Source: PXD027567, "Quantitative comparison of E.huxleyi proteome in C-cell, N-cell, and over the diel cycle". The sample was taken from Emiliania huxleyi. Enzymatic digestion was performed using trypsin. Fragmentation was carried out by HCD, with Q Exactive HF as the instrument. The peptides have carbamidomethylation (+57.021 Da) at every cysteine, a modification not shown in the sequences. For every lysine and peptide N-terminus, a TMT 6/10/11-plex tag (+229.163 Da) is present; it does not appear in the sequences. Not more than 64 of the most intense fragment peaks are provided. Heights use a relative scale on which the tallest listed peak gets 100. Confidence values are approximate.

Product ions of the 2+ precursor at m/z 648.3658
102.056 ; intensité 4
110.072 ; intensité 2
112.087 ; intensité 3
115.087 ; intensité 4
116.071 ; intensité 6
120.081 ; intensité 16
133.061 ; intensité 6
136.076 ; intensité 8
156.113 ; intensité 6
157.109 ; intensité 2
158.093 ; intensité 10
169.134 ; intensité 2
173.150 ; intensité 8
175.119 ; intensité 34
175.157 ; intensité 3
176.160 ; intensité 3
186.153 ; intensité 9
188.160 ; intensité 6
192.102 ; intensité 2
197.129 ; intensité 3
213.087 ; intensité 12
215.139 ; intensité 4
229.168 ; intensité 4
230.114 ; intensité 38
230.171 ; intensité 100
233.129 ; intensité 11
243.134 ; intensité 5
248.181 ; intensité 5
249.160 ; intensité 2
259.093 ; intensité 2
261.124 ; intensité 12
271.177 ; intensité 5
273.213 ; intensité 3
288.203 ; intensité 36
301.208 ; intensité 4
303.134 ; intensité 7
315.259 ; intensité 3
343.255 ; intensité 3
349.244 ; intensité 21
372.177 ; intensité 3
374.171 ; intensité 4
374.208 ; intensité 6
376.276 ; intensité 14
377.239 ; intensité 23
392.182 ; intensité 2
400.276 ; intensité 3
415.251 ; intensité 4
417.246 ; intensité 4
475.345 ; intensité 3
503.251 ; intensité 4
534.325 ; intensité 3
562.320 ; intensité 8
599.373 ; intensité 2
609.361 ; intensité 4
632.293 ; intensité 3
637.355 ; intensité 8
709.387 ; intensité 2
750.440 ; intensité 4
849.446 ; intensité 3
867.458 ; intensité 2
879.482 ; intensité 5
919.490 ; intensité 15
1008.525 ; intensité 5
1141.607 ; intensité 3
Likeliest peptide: FPYLEEIR [confident, 99%]
Matched intensity: 59%; Backbone bonds with an ion: 6 of 7; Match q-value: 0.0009; From protein: Leucine-rich repeat-containing N-terminal plant-type domain-containing protein (EMIHUDRAFT_450290, R1CUY7); Neutral mass: 1294.717 Da; Order taken from the database: P2-Y3
Labelled peaks:
  102.056 immonium E
  112.087 immonium R-NH3
  120.081 immonium F
  136.076 immonium Y
  157.109 y(1)-H2O
  158.093 y(1)-NH3
  175.119 y(1)
  230.171 tag ion
  271.177 y(2)-NH3
  288.203 y(2)
  349.244 a(1)
  372.177 int(LEE)
  374.208 int(PYL)
  377.239 b(1)
  417.246 y(3)
  503.251 int(PYLE)
  609.361 a(3)
  632.293 int(PYLEE)
  637.355 b(3)
  750.440 b(4)
  879.482 b(5)
  919.490 y(7)
  1008.525 b(6)